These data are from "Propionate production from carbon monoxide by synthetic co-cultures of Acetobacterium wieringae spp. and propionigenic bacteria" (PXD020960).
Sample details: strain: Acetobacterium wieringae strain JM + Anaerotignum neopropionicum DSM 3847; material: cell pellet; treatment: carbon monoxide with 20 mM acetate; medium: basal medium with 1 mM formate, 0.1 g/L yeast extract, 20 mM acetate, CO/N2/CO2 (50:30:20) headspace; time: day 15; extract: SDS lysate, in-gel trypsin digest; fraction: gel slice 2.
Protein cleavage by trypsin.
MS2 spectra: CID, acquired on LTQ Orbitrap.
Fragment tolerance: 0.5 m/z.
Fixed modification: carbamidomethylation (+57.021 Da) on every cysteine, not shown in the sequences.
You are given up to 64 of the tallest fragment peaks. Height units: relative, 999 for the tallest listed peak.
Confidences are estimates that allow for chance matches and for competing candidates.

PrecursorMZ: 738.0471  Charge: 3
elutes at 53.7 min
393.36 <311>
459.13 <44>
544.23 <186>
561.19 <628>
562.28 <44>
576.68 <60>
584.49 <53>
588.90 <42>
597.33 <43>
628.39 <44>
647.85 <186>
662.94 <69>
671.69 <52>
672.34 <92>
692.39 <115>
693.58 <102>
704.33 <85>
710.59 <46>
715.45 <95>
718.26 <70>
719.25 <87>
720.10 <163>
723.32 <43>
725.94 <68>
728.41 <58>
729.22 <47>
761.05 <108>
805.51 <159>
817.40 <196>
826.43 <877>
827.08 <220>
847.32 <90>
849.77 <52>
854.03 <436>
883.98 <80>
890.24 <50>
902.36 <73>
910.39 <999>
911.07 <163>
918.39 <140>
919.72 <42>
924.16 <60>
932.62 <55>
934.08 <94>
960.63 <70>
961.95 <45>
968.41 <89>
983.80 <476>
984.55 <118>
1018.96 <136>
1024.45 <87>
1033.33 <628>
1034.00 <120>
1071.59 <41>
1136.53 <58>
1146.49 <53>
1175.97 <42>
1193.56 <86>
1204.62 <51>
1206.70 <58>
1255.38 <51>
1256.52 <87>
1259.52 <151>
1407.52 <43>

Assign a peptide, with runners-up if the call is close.
SLM[Oxidation]NVPFITGSDELDALFVK [99%]

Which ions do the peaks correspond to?
393.36: y3; 544.23: b5-NH3; 561.19: b5; 562.28: b5 13C; 597.33: y11^2; 647.85: y12^2; 692.39: y6; 704.33: y13^2 or b13^2; 761.05: b14^2; 805.51: y7; 817.40: y15-H2O^2; 826.43: y15^2; 854.03: b16^2; 910.39: b17^2; 918.39: b8; 983.80: b18^2; 1024.45: b19-H2O^2; 1033.33: b19^2; 1136.53: y10; 1193.56: y11

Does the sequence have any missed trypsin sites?
Count: 0.

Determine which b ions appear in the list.
b5, b8, b14, b16, b17, b18 and b19.

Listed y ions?
y3, y6, y7, y10, y11, y12 and y15.